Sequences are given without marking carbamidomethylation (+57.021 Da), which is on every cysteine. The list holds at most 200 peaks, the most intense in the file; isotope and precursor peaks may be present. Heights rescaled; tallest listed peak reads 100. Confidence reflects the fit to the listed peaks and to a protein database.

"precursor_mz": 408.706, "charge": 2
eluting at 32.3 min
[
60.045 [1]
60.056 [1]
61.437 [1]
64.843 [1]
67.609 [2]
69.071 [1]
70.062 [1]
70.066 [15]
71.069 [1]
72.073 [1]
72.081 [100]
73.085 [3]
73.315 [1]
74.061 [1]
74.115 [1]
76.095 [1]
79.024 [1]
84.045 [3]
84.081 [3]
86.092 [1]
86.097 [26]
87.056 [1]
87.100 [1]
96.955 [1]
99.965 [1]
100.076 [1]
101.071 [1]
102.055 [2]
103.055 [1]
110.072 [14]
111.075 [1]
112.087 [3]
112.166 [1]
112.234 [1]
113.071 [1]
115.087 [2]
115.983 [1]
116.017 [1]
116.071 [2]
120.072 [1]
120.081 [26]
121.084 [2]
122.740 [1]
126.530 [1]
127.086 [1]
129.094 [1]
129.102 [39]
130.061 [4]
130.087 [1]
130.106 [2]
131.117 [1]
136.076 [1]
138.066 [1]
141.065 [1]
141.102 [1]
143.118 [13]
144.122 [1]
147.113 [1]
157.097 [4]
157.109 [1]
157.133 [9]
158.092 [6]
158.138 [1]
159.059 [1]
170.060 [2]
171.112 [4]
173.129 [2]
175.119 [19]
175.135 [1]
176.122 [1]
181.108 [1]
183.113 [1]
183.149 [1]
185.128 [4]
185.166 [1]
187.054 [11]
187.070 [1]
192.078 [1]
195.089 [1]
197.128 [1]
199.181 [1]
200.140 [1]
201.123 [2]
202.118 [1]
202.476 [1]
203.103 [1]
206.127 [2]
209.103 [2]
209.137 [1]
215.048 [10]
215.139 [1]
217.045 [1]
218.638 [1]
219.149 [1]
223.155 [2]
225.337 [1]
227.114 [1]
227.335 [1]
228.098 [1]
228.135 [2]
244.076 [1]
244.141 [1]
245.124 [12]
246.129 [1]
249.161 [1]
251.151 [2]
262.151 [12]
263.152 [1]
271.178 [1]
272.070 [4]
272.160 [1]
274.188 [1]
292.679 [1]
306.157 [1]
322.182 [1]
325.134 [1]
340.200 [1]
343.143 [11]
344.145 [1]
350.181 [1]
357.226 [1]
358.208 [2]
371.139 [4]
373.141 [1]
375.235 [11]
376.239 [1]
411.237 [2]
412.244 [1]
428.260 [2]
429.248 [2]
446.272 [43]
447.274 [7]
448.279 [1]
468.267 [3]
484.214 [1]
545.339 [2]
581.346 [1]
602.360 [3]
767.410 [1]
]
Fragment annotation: 175.119 [y1] | 262.151 [y2] | 446.272 [y4] | 545.339 [y5] | 272.070 [b2] | 371.139 [b3] | 157.109 [y1-H2O] | 158.092 [y1-NH3] | 244.141 [y2-H2O] | 245.124 [y2-NH3] | 428.260 [y4-H2O] | 429.248 [y4-NH3] | 84.045 [a1] | 244.076 [a2] | 343.143 [a3] | 157.133 [internal LA-CO] | 185.128 [internal LA] | 272.160 [internal LAS] | 60.045 [Imm-S] | 72.081 [Imm-V] | 86.097 [Imm-L/I] | 101.071 [Imm-Q] | 112.087 [Imm-R-NH3] | 73.085 [Imm-V iso1] | 87.100 [Imm-L/I iso1] | 158.138 [internal LA-CO iso1] | 176.122 [y1 iso1] | 246.129 [y2-NH3 iso1] | 263.152 [y2 iso1] | 344.145 [a3 iso1] | 447.274 [y4 iso1] | 448.279 [y4 iso2]
Best match: [Gln->pyro-Glu]-QCVLASR
Reliability: 35%
Next best: [Gln->pyro-Glu]-QCVIASR (prob. 35%); [Gln->pyro-Glu]-QCVALSR (prob. 20%)
Neutral mass: 815.397 Da

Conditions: Proteolysis: trypsin. MS/MS fragmentation: HCD.